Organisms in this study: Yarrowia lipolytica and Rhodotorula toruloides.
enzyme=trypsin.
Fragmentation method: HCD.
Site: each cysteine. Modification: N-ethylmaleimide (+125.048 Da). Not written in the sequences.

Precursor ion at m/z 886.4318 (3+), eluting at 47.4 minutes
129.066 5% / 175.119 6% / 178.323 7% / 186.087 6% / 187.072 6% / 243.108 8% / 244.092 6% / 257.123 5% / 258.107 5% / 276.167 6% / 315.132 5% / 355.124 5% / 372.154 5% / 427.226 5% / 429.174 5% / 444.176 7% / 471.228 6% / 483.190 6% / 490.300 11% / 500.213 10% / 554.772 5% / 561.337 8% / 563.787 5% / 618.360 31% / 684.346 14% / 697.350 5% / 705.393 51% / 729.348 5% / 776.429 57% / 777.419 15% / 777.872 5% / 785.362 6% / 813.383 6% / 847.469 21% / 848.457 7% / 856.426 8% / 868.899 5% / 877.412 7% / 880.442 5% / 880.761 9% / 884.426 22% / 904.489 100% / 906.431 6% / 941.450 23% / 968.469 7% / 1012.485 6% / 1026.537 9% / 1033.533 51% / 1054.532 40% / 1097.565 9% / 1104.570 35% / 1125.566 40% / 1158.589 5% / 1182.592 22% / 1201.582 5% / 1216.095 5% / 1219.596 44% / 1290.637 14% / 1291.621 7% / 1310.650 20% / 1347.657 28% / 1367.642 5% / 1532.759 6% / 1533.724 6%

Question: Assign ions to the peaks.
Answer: 175.12: y1 +R, 276.17: y2 +T, 490.30: y4 +TL, 561.34: y5 +A, 618.36: y6 +G, 705.39: y7 +S, 776.43: y8 +A, 847.47: y9 +A, 904.49: y10 +G, 1033.53: y11 +E, 1104.57: y12 +A, 1219.60: y13 +D, 1290.64: y14 +A, 1347.66: y15 +G, 785.36: b8, 884.43: b9 +V, 941.45: b10 +G, 471.23: b10++, 1054.53: b11 +L, 1125.57: b12 +A, 1182.59: b13 +G, 1310.65: b14 +Q, 684.35: b15++ +G, 877.41: b19++, 1201.58: y13-H2O, 554.77: b12-NH3++, 868.90: b19-NH3++, 856.43: a9, 1026.54: a11, 880.44: precursor-H2O+++, 880.76: precursor-NH3+++, 129.07: int. AG, 186.09: int. GQ, 187.07: int. AD, 243.11: int. GQG, 244.09: int. GAD, 258.11: int. ADA, 315.13: int. GADA, 372.15: int. QGAD

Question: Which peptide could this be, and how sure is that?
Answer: GGIDGDRNVGLAGQGADAEGAASGATLTR (firm)

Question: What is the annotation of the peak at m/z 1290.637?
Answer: Identity of m/z 1290.637: y14 - the last 14 residues (ADAEGAASGATLTR), charge 1+.